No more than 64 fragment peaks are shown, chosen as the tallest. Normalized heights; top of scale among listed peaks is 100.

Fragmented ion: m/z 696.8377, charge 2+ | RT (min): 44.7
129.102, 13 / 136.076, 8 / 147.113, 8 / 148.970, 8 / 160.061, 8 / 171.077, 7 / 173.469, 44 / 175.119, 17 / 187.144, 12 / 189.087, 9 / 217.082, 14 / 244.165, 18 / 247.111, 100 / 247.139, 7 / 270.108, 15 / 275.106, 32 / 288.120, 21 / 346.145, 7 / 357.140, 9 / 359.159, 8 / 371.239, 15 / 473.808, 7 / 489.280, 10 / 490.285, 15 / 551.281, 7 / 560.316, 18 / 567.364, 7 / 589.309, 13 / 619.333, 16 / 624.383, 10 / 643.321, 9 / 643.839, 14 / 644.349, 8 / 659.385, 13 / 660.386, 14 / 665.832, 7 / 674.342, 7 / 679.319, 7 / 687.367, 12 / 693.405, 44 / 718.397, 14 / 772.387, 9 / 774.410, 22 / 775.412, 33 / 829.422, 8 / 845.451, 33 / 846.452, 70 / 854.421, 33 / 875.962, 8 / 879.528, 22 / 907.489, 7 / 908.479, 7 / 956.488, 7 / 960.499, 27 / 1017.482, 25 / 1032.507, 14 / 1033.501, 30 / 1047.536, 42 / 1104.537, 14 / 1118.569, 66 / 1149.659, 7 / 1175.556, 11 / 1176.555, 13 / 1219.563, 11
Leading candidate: C(cm)IASNQVETLEK 99%
Mods: carboxymethylation on C1 | Backbone bonds with an ion: 8 of 11 | Order not fixed by the main ion series: C1-I2, T9-E11
Peak annotations:
m/z 147.113: y1+
m/z 490.285: y4+
m/z 619.333: y5+
m/z 718.397: y6+
m/z 846.452: y7+
m/z 960.499: y8+
m/z 1047.536: y9+
m/z 1118.569: y10+
m/z 275.106: b2+
m/z 346.145: b3+
m/z 129.102: y1-H2O+
m/z 829.422: y7-NH3+
m/z 551.281: y10-NH3++
m/z 247.111: a2+

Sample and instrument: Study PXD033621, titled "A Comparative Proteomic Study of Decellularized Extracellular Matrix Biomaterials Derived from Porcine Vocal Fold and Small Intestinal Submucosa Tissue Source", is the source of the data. Sample from Sus scrofa. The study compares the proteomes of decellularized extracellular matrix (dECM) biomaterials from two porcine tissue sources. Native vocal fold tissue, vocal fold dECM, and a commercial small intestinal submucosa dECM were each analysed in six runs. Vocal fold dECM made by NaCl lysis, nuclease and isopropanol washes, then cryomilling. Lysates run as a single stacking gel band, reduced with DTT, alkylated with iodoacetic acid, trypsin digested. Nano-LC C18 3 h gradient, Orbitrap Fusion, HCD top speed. Conditions of this sample: material: vocal fold; treatment: native (not decellularized). The protein sample was treated with trypsin for digestion. MS instrument: Orbitrap Fusion.